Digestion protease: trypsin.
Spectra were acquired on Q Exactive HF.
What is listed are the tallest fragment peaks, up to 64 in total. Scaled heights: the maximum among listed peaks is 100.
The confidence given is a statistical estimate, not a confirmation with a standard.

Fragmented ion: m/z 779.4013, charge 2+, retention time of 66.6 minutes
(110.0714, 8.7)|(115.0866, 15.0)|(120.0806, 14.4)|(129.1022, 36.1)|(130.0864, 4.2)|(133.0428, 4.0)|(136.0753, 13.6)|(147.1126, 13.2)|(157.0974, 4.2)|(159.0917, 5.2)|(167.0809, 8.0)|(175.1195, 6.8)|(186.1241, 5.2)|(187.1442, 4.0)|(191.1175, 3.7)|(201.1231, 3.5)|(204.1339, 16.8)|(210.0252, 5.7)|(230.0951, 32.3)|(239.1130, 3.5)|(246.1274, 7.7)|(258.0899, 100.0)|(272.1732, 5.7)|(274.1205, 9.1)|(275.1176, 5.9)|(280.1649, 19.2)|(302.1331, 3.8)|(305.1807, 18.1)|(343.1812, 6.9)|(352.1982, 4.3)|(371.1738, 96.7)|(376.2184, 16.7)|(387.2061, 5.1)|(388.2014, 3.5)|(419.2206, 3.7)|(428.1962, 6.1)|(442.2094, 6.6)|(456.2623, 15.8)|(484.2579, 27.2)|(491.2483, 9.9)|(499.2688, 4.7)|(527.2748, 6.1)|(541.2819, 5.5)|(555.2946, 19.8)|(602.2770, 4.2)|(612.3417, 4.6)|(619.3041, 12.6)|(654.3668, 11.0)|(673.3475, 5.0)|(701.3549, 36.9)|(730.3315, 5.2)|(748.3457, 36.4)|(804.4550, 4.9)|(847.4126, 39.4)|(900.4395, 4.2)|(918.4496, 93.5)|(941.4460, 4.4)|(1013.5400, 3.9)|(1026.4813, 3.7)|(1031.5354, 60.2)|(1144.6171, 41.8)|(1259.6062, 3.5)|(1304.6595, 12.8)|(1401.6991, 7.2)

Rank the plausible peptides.
#1 GVPC[Propionamide]LVAVEQDATGK: 90%

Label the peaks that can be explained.
371.17 (internal VPC[Propionamide]), 918.45 (y9), 847.41 (y8), 701.35 (y13++), 748.35 (y7), 129.10 (a2), 484.26 (internal VPC[Propionamide]L), 555.29 (internal PC[Propionamide]LVA), 305.18 (y3), 204.13 (y2), 376.22 (y4), 147.11 (y1), 1304.66 (y12), 619.30 (y6), 654.37 (internal PC[Propionamide]LVAV), 491.25 (y5), 1401.70 (y13), 428.20 (b4), 541.28 (b5), 186.12 (y2-H2O), 730.33 (y7-H2O), 387.21 (internal C[Propionamide]LV), 602.28 (y6-NH3), 157.10 (b2), 900.44 (y9-H2O), 130.09 (y1-NH3)